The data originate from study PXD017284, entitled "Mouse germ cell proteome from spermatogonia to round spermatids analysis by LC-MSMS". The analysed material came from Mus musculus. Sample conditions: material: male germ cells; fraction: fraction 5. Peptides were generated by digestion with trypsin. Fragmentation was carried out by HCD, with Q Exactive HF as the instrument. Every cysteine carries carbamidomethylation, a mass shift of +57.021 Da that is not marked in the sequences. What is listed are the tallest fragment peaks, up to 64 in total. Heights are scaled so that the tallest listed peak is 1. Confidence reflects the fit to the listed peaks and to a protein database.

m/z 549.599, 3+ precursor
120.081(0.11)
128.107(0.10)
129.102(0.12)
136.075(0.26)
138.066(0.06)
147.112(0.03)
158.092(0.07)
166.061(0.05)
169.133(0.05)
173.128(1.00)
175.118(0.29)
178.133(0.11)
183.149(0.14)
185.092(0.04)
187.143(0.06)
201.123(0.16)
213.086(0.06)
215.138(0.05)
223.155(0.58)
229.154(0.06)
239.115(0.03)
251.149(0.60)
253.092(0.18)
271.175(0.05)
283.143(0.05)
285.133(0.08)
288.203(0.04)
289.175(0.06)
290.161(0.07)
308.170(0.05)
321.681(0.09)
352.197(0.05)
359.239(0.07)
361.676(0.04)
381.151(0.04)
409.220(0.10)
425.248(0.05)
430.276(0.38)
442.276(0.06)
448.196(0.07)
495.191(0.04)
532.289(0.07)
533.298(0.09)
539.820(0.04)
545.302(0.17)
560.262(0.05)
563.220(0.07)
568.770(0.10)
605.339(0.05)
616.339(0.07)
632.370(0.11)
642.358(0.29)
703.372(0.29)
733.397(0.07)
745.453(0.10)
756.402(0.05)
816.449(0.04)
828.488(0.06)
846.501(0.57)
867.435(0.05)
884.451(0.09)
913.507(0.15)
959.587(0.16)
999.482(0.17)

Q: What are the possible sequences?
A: SIYFHDQNPDAALR (99%)

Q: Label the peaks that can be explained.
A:
F immonium: 120.08
Y immonium: 136.08
y1-NH3: 158.09
a2: 173.13
y1: 175.12
int. PD-CO: 185.09
b2: 201.12
int. PD: 213.09
int. HD: 253.09
y2-NH3: 271.18
int. FH: 285.13
y2: 288.20
y6^2: 321.68
y3: 359.24
int. HDQ: 381.15
y4: 430.28
int. YFH: 448.20
int. HDQN: 495.19
y5: 545.30
y10-NH3^2: 560.26
int. YFHD: 563.22
y10^2: 568.77
y6: 642.36
y7: 756.40
y8-NH3: 867.44
y8: 884.45
y9: 999.48

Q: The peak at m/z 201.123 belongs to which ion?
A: What appears at m/z 201.123 is b2, namely the first 2 residues (SI), charge 1+.

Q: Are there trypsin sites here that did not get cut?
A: Count: 0.

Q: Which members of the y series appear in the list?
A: y1, y2, y3, y4, y5, y6, y7, y8, y9 and y10.

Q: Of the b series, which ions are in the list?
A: b2.